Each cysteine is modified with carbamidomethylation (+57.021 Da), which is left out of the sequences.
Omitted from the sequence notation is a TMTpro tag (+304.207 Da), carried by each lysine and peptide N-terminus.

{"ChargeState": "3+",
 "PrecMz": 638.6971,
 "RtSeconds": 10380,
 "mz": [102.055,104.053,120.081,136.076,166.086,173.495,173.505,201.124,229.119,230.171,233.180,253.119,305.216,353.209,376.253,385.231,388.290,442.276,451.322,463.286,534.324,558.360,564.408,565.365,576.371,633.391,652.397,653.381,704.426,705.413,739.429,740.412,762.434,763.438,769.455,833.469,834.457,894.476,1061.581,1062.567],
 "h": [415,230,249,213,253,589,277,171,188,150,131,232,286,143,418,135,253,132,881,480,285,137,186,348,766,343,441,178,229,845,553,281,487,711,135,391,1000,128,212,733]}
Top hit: ASLQ[+0.9840]ELDLSSNK
Estimated confidence: probable
PTMs: deamidation on Q4 | Molecular formula: C70[13C]14H142N16[15N]4O29 | Matched intensity: 54% | Bonds covered: 10 of 11 | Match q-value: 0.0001 | Order taken from the database: L6-D7
Annotation:
imm. E: 102.055
int(SL): 201.124
int(LD): 229.119
tag ion: 305.216
b1: 376.253
y1: 451.322
b2: 463.286
b3-H2O: 558.360
y2: 565.365
b3: 576.371
y3: 652.397
b4: 705.413
y4: 739.429
b5: 834.457
b7: 1062.567

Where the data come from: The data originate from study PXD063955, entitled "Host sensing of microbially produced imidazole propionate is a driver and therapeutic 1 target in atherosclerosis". The sample was obtained from Mus musculus. The protease used was trypsin. Instrument = Orbitrap Fusion; fragmentation = HCD.